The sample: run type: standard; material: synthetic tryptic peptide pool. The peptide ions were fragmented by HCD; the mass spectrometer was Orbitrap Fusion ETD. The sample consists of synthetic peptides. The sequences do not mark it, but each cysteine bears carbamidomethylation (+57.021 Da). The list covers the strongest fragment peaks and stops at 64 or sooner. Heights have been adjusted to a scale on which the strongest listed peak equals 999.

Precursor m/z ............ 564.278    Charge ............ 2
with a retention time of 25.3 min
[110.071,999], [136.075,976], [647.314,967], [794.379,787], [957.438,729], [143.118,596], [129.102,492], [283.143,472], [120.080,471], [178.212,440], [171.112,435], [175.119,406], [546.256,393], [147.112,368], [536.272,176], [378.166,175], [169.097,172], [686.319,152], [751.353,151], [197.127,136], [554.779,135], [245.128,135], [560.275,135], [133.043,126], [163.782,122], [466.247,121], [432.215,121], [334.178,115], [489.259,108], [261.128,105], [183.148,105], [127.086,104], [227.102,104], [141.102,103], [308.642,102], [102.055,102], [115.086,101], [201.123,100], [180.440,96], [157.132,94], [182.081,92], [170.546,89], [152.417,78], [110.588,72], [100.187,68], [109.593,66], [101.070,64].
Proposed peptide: AVYFSQAEGR
P(correct): 0.99
Mods: none | Calculated mass: 1126.5407 Da | Explained intensity: 48% | Backbone bonds with an ion: 6 of 9 | Observed mass: 1126.541 Da | Termini: one end was not made by the enzyme | Order not fixed by the main ion series: A1-V2, A7-G9
Annotation: Q immonium (101.070) | E immonium (102.055) | F immonium (120.080) | Y immonium (136.075) | a2 (143.118) | b2 (171.112) | y1 (175.119) | b3 (334.178) | y4 (432.215) | y5 (560.275) | y6 (647.314) | y7 (794.379) | y8 (957.438)